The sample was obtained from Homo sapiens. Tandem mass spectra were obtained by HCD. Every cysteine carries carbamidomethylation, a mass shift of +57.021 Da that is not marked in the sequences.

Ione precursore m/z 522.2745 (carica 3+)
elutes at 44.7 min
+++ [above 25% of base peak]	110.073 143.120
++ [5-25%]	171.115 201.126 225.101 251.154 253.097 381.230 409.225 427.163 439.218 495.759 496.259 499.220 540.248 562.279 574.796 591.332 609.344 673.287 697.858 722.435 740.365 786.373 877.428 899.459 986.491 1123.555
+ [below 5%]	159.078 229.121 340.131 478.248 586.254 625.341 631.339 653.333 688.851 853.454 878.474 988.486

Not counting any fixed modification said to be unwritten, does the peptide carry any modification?
The answer is no.

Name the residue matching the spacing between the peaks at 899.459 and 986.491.
A residue mass of 87.032, that of serine (S), matches the observed gap of 87.032.

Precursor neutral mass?
A neutral mass of 1563.802 Da follows from (m/z − 1.00728) × 3.

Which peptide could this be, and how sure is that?
  AVSAIHSLLSSHDLD, 99%

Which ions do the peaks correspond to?
499.220,y4+
586.254,y5+
673.287,y6+
786.373,y7+
899.459,y8+
986.491,y9+
1123.555,y10+
562.279,y10++
697.858,y13++
171.115,b2+
229.121,y2-H2O+
688.851,y13-H2O++
143.120,a2+
159.078,internal SA
201.126,internal SL
225.101,internal HS
251.154,internal IH
253.097,internal HD
340.131,internal SHD
409.225,internal SAIH
427.163,internal SSHD
110.073,imm H

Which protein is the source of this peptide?
Dedicator of cytokinesis protein 8 (DOCK8, Q8NF50), residues 1185 to 1199.

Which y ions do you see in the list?
y4, y5, y6, y7, y8, y9, y10 and y13.